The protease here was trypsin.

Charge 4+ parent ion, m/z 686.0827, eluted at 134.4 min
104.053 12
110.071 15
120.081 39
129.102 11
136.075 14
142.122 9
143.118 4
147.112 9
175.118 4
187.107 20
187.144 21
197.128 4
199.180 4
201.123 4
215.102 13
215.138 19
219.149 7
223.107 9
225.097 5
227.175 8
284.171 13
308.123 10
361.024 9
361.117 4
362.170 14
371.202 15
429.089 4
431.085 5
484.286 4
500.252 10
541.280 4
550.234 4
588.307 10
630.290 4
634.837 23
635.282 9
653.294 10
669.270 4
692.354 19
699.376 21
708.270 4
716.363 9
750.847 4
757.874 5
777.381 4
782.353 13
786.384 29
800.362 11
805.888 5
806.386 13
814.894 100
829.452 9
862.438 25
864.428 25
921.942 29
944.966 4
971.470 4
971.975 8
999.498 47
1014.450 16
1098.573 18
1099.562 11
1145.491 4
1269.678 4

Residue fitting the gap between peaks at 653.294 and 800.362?
Subtraction gives 147.068, which matches the residue mass of phenylalanine (F) (147.068).

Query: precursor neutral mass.
That works out to 2740.302 Da: (m/z − 1.00728) × 4.

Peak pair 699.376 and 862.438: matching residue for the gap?
The spacing of 163.062 matches tyrosine (Y), whose residue mass is 163.063.

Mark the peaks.
y15^2: 814.894
y8: 999.498
imm. F: 120.081
y17^2: 921.942
y14^2: 786.384
y16^2: 864.428
y7: 862.438
y11^2: 634.837
a2: 187.144
y6: 699.376
int. VD-CO: 187.107
y12^2: 692.354
b2: 215.138
y9: 1098.573
b9: 1014.450
imm. H: 110.071
y3: 371.202
int. FVD: 362.170
imm. Y: 136.075
int. VD: 215.102
b7-H2O: 782.353
y15-NH3^2: 806.386
y2: 284.171
imm. M: 104.053
b7: 800.362
y1-H2O: 129.102
int. SYG: 308.123
y8^2: 500.252
b6: 653.294
y1: 147.112
b6-H2O: 635.282
y18^2 isotope: 971.975
y15-H2O^2: 805.888
y13^2: 757.874
int. SH: 225.097
y14-H2O^2: 777.381
y4: 484.286
int. IS: 201.123
b2-H2O: 197.128
int. GGMD: 361.117
y18^2: 971.470

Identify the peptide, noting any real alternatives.
ITSYGMFVDVGGMDGLVHYSQISHK
Confidence: very high, 99%
Close rivals: none found